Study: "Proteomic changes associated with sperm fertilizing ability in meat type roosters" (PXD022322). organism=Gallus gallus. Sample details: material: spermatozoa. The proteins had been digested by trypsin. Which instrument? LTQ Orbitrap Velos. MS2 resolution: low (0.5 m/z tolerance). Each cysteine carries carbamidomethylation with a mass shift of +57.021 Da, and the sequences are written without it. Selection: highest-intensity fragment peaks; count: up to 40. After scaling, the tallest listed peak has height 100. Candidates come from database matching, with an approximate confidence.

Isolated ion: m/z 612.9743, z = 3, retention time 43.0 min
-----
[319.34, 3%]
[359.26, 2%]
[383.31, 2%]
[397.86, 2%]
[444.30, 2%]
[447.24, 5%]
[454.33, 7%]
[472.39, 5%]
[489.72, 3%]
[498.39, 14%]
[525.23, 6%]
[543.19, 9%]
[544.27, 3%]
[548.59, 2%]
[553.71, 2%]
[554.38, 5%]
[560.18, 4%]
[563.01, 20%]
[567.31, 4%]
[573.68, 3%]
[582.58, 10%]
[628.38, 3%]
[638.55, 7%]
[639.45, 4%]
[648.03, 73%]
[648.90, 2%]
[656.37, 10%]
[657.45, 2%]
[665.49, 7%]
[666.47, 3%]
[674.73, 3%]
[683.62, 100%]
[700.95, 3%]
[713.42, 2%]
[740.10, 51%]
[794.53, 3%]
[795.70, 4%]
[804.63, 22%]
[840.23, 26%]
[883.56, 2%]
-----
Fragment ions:
447.24 y4
665.49 y6 +AF
498.39 y9^2+ +NSE
563.01 y10^2+ +E
648.03 y12^2+ +LG
683.62 y13^2+ +A
740.10 y14^2+ +L
804.63 y15^2+ +E
840.23 y16^2+ +A
883.56 y17^2+ +S
359.26 b4
472.39 b5 +L
543.19 b6 +A
656.37 b7 +L
713.42 b8 +G
454.33 b5-H2O
525.23 b6-H2O
582.58 y11-H2O^2+ or y11-NH3^2+
544.27 b6 isotope
657.45 b7 isotope
666.47 y6 isotope
Best hit: ASAELALGENSEAFKSGR
Confidence in the match: 99%
PTMs: none; Chemical formula: C77H125N23O29; Explained intensity: 86%; Order taken from the database: N10-E12, A13-F14, K15-R18